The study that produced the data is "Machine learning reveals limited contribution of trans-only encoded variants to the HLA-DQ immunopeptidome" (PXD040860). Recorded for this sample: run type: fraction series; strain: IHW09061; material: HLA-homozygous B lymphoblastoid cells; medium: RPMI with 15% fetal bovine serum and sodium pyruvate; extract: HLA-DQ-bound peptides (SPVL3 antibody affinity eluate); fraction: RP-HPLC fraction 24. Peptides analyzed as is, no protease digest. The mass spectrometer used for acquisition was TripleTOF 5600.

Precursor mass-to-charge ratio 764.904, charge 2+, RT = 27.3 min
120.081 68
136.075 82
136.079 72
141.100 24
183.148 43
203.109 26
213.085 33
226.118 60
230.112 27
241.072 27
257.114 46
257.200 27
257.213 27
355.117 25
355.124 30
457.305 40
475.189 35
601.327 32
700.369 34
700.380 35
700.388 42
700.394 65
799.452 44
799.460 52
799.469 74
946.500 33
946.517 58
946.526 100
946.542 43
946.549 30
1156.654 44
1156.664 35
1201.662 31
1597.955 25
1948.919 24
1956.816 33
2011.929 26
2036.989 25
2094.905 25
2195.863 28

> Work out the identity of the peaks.
Imm-F at 120.081, b3-H2O at 355.124, y5 at 601.327, y12 2+ at 700.380, y6 at 700.394, y7 at 799.469, y8 at 946.542, y10 at 1156.664

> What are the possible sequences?
EENPIFVVSREPL
Chance of being right: 99%

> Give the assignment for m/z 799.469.
The annotation at m/z 799.469 is y7, which stands for the last 7 residues (VVSREPL), charge 1+.